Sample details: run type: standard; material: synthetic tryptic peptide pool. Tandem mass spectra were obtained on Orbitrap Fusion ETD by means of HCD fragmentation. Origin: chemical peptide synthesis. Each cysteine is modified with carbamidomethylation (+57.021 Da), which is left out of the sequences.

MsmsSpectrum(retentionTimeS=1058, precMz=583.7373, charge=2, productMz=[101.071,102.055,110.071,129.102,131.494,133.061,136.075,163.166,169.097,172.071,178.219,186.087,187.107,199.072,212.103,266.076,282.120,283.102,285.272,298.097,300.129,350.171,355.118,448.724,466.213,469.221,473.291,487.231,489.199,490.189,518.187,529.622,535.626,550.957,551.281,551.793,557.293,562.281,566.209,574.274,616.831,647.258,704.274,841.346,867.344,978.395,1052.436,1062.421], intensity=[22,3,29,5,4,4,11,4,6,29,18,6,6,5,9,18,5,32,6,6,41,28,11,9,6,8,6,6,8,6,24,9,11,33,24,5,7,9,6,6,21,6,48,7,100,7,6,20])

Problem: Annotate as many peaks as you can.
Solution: 350.171 y3; 487.231 y4; 647.258 y5; 704.274 y6; 867.344 y7; 172.071 b2; 300.129 b3; 469.221 y4-18; 282.120 b3-18; 283.102 b3-17; 186.087 internal-GQ; 298.097 internal-CH; 355.118 internal-GCH; 518.187 internal-YGCH; 101.071 imm. Q; 110.071 imm. H; 136.075 imm. Y

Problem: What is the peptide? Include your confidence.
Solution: NGQYGCHPYA
Estimated confidence: 0.99

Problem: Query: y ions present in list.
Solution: y3, y4, y5, y6 and y7.

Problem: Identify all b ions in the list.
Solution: b2 and b3.

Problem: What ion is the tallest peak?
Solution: It is y7 at m/z 867.344: the last 7 residues (YGCHPYA), charge 1+.

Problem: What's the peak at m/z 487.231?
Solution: Peak m/z 487.231 -> y4: the last 4 residues (HPYA), charge 1+.